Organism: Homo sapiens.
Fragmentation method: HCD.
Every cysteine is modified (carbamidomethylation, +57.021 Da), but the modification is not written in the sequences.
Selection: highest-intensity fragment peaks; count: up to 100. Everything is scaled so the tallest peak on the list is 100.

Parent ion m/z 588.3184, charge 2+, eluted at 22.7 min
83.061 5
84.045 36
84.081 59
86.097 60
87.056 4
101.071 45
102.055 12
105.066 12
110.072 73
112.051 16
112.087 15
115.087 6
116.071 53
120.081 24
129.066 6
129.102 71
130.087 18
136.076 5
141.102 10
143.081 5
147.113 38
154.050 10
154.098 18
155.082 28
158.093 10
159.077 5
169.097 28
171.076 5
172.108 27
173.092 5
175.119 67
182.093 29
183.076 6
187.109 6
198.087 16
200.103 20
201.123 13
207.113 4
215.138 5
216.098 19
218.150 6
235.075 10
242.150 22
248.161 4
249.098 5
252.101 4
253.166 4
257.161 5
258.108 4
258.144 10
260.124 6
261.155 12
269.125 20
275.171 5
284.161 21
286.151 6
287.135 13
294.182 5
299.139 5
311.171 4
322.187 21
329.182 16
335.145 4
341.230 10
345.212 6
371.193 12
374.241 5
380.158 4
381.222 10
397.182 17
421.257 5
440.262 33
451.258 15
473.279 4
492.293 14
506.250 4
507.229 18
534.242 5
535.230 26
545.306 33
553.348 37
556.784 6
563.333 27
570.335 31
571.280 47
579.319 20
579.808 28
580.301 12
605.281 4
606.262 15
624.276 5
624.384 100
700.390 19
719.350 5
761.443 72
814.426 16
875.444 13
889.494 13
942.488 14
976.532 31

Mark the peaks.
116.071	y1 +P
187.109	y2 +A
284.161	y3 +P
440.262	y4 +R
553.348	y5 +L
624.384	y6 +A
761.443	y7 +H
381.222	y7^2
889.494	y8 +Q
976.532	y9 +S
200.103	b2 +QA
287.135	b3 +S
169.097	y2-18
182.093	b2-18
183.076	b2-17
269.125	b3-18
397.182	b4-18
534.242	b5-18
535.230	b5-17
605.281	b6-18
606.262	b6-17
719.350	b7-17
875.444	b8-17
101.071	a1
172.108	a2
579.319	precursor-18^2
579.808	precursor-17^2
159.077	internal AS
198.087	internal SQ-18
216.098	internal SQ
322.187	internal HAL
341.230	internal ALR
84.045	Imm-Q-17
86.097	Imm-L/I
110.072	Imm-H
112.087	Imm-R-17

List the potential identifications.
QASQHALRPAP (0.99)

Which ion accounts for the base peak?
Peak at m/z 624.384, assigned y6: the last 6 residues (ALRPAP), charge 1+.

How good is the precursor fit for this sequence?
The calculated m/z is 588.3176, so the error is +1.3 ppm.

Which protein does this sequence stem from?
Protein unc-13 homolog D (UNC13D, Q70J99), residues 1080 to 1090.

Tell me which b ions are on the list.
b2 and b3.